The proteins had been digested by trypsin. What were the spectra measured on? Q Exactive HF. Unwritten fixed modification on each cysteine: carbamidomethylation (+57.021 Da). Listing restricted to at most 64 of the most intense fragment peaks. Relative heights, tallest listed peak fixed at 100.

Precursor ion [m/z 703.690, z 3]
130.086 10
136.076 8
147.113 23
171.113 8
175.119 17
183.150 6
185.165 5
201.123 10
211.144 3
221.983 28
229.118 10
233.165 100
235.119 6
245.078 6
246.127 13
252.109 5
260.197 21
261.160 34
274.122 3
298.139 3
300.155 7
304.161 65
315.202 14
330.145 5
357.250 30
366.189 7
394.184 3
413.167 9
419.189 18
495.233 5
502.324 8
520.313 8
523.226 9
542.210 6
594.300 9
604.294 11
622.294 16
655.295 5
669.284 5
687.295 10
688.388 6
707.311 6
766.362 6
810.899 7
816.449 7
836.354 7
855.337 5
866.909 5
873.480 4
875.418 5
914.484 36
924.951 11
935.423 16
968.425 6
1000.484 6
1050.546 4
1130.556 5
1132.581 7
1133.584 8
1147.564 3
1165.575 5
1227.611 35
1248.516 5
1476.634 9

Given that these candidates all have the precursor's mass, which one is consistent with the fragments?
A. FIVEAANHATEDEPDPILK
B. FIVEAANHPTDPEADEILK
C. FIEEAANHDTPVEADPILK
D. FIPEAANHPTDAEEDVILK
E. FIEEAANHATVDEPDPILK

Option B.

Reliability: 99%
Peak identities:
130.086,y1-NH3
147.113,y1
233.165,a2
260.197,y2
261.160,b2
298.139,internal PEA
300.155,internal VEA
394.184,internal AANH
413.167,internal DPEA
502.324,y4
542.210,internal PEADE
655.295,internal PEADEI
688.388,y6
810.899,y15²⁺
866.909,y16-NH3²⁺
875.418,y16²⁺
914.484,y8
924.951,y17²⁺
1130.556,y10
1227.611,y11